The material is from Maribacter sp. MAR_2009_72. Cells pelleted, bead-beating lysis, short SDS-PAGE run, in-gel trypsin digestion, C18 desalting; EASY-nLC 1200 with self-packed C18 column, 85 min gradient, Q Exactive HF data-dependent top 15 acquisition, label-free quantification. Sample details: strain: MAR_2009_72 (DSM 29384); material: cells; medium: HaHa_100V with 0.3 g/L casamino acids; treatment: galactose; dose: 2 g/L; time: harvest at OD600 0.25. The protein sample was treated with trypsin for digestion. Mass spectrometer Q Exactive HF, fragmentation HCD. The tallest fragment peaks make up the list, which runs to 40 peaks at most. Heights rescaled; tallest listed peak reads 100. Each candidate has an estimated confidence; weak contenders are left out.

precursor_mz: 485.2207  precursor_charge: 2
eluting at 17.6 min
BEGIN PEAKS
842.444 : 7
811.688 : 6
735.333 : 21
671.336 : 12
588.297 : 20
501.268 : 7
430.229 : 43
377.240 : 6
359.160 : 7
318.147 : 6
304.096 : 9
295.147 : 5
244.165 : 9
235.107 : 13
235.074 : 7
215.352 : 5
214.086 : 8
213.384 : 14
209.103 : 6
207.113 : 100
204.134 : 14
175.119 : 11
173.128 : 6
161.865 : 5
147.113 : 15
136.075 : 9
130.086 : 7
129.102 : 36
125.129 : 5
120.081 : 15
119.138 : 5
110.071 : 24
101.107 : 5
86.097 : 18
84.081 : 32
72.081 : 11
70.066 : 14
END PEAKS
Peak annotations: {"147.113": "y1 +K", "204.134": "y2 +G", "430.229": "y4 +PE", "501.268": "y5 +A", "588.297": "y6 +S", "735.333": "y7 +M[Oxidation]", "235.107": "b2 +SF", "129.102": "y1-H2O", "130.086": "y1-NH3", "671.336": "y7-CH4SO", "318.147": "b3-CH4SO", "207.113": "a2", "235.074": "internal M[Oxidation]S", "70.066": "imm P", "84.081": "imm K-NH3", "101.107": "imm K", "120.081": "imm F"}
Suggested sequence: SFM[Oxidation]SAPEGK
Assignment confidence: high, 99%
PTMs: oxidation on M3 | Formula: C41H64N10O15S | Theoretical neutral mass: 968.4273 Da | Mass error: -0.5 ppm | Bonds covered: 6 of 8 | Order not fixed by the main ion series: S1-F2, P6-E7